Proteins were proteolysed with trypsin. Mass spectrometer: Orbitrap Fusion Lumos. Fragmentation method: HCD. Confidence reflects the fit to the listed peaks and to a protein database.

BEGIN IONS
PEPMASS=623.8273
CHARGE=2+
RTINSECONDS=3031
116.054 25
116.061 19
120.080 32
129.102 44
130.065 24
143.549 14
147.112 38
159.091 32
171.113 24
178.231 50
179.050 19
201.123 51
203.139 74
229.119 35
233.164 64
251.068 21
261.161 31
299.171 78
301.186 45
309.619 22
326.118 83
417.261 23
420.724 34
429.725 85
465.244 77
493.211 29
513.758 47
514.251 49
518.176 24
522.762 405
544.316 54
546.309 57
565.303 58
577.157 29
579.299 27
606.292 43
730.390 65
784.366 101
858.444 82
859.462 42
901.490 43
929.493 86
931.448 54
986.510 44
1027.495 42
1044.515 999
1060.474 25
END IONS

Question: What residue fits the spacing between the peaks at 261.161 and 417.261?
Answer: The gap equals 156.100 and corresponds to arginine (R), which has a residue mass of 156.101.

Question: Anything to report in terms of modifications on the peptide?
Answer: Modifications to report: none.

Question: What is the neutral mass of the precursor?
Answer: Computed: 1245.640 Da. Method: (m/z − 1.00728) × 2.

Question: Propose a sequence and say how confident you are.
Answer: LFREPSQADIA
Match confidence: confident

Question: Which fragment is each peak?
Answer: 120.08 is Imm-F | 201.12 is int DI-CO | 203.14 is y2 | 229.12 is int DI | 233.16 is a2 | 261.16 is b2 | 417.26 is b3 | 420.72 is b7-H2O 2+ | 429.73 is b7 2+ | 465.24 is b8 2+ | 513.76 is b9-H2O 2+ | 514.25 is b9-NH3 2+ | 522.76 is b9 2+ | 546.31 is b4 | 579.30 is b10 2+ | 730.39 is b6 | 858.44 is b7 | 901.49 is a8 | 929.49 is b8 | 986.51 is y9 | 1027.50 is b9-NH3 | 1044.52 is b9

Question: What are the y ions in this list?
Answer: y2 and y9.

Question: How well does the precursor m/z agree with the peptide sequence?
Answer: The expected m/z is 623.8250, making the error +3.8 ppm.

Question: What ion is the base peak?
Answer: That's b9 at m/z 1044.515, in other words the first 9 residues (LFREPSQAD), charge 1+.